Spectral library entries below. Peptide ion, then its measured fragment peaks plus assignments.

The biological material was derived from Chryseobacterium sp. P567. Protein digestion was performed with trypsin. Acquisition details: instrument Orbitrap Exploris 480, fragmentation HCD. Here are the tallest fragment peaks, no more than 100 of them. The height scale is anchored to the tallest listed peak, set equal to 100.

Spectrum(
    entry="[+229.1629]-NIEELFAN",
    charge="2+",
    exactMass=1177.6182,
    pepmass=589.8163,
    mz_values=[120.080,133.060,136.075,187.071,191.118,202.077,204.097,219.112,230.170,233.164,241.082,261.160,293.673,344.213,358.194,376.276,429.301,457.296,558.343,586.339,687.386,697.371,714.385,715.381,782.459,800.469,810.452,811.439,828.464,947.538,975.532,1046.567],
    intensity_values=[78,42,1,15,5,7,16,4,4,1,1,1,2,8,2,2,4,13,3,22,12,1,1,100,2,11,2,1,62,5,11,2],
    ann=["Imm-F","y(1)","","y(2)-NH3","internal FA-CO","","y(2)","internal FA","tag ion","internal LF-CO","","internal LF","","b(1)","","","a(2)","b(2)","a(3)","b(3)","a(4)","b(4)-H2O","","b(4)","","a(5)","b(5)-H2O","b(5)-NH3","b(5)","a(6)","b(6)","b(7)"]
)
Confidence in the match: firm, 99%

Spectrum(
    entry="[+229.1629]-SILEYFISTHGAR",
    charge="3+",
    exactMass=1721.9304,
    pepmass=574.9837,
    mz_values=[110.071,112.087,116.071,119.049,120.081,136.076,141.102,158.092,166.061,173.128,175.119,195.088,201.123,202.078,220.622,230.170,233.165,235.119,239.114,246.156,248.181,252.134,261.159,266.124,271.146,272.189,283.144,286.151,290.125,303.178,308.136,311.139,314.662,317.202,326.146,327.176,336.710,359.213,371.204,376.276,380.204,383.167,387.247,402.291,412.275,416.234,423.210,430.251,430.286,435.774,440.237,444.738,454.205,472.251,487.271,489.360,490.318,515.377,524.259,541.284,543.370,568.282,584.287,592.294,610.307,611.290,628.316,636.428,643.359,644.418,653.345,671.356,671.414,672.413,678.437,679.364,680.367,681.369,686.382,714.429,723.390,724.377,738.434,741.400,756.445,766.430,784.440,807.483,817.464,834.472,835.397,835.475,888.467,954.548,982.544,1035.565,1051.529,1095.628,1164.647,1180.573],
    intensity_values=[16,1,1,2,87,72,1,2,2,1,10,3,1,12,10,7,5,5,2,3,5,23,1,1,5,1,4,1,1,13,1,2,9,8,3,1,1,2,4,4,2,2,2,4,1,1,5,2,23,1,15,2,3,3,3,3,1,2,1,16,29,2,2,3,4,4,76,7,2,7,5,11,3,100,1,1,1,2,1,6,3,3,2,40,9,4,12,11,1,2,1,63,16,7,22,4,5,2,1,1],
    ann=["Imm-H","Imm-R-NH3","","","Imm-F","Imm-Y","","y(1)-NH3","","internal IS-CO","y(1)","internal HG","internal IS","","y(4)++","tag ion","internal FI-CO","","internal TH","y(2)","","","internal FI","internal HGA","y(5)++","","internal YF-CO","y(3)-NH3","","y(3)","internal STH-H2O","internal YF","y(6)++","b(1)","internal STH","","","","y(7)++","","","internal STHG","","a(2)","b(2)-H2O","","y(4)-NH3","","b(2)","","y(4)","y(8)++","","","","","","a(3)","y(5)-NH3","y(5)","b(3)","","","","y(6)-H2O","y(6)-NH3","y(6)","","","a(4)","","","","b(4)","","","","","","","y(7)-H2O","y(7)-NH3","","y(7)","","","","a(5)","b(5)-H2O","","","b(5)","y(8)","a(6)","b(6)","","y(9)","b(7)","b(8)-H2O","y(10)"]
)
Confidence in the match: firm, 99%

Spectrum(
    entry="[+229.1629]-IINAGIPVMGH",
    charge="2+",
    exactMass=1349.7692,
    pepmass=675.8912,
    mz_values=[110.071,120.081,136.076,156.077,167.093,169.133,178.061,195.088,197.128,202.078,213.098,230.170,298.133,315.259,321.213,326.128,328.169,343.254,344.139,349.724,356.193,376.276,385.190,403.201,406.265,428.344,443.207,456.338,489.360,494.255,522.249,540.260,541.352,570.381,590.406,613.422,641.418,654.448,655.443,670.445,681.414,697.442,698.439,763.455,766.498,783.532,784.485,785.484,794.497,811.444,811.522,908.575,947.544,979.649,1007.645,1138.684,1195.705],
    intensity_values=[40,1,10,86,5,15,2,12,14,5,58,16,1,11,4,3,3,21,32,4,2,5,5,1,1,2,3,13,2,2,2,26,1,16,1,4,17,1,2,3,2,2,100,1,2,31,3,4,2,1,88,5,1,4,16,4,4],
    ann=["Imm-H","","","y(1)","","internal PV-CO","","y(2)-H2O","internal PV","","y(2)","tag ion","","a(1)","","y(3)-H2O","internal PVM","b(1)","y(3)","","internal INAG","","internal PVMG","","","a(2)","y(4)","b(2)","","","","y(5)","","b(3)","","a(4)","b(4)","","","a(5)","b(5)-NH3","","b(5)","","","a(6)","","","b(6)-NH3","","b(6)","b(7)","","a(8)","b(8)","b(9)","b(10)"]
)
Confidence in the match: firm, 99%